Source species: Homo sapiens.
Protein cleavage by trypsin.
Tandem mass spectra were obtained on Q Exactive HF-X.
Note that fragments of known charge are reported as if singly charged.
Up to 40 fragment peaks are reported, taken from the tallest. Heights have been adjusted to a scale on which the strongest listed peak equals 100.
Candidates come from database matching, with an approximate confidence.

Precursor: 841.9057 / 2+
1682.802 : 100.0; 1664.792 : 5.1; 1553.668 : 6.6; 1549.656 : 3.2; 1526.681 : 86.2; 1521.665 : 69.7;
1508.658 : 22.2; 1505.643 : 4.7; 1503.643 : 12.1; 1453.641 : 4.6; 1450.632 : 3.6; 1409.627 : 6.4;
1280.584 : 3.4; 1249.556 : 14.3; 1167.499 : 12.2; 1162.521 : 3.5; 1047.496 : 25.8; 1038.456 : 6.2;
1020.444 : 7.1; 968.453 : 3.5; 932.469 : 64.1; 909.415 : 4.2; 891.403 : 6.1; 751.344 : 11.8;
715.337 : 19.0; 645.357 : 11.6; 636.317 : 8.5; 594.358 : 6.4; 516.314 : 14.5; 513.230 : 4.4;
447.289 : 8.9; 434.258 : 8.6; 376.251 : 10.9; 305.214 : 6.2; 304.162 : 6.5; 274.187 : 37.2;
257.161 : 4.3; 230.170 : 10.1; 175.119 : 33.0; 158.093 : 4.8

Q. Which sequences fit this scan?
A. (+304.21)-ESDDGTEELEVR
Confidence in the match: secure

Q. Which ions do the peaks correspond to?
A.
175.119 y1
274.187 y2
516.314 y4
645.357 y5
932.469 y8
1047.496 y9
1162.521 y10
1249.556 y11
434.258 b1
636.317 b3
751.344 b4
909.415 b6
1038.456 b7
1167.499 b8
1280.584 b9
1409.627 b10
158.093 y1-17
257.161 y2-17
891.403 b6-18
1020.444 b7-18
1682.802 prec
305.214 intact tag

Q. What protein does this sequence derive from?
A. Gephyrin (GPHN, Q9NQX3), residues 435 to 446.

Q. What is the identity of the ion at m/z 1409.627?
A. m/z 1409.627 is assigned as b10, that is, the first 10 residues (ESDDGTEELE), charge 1+.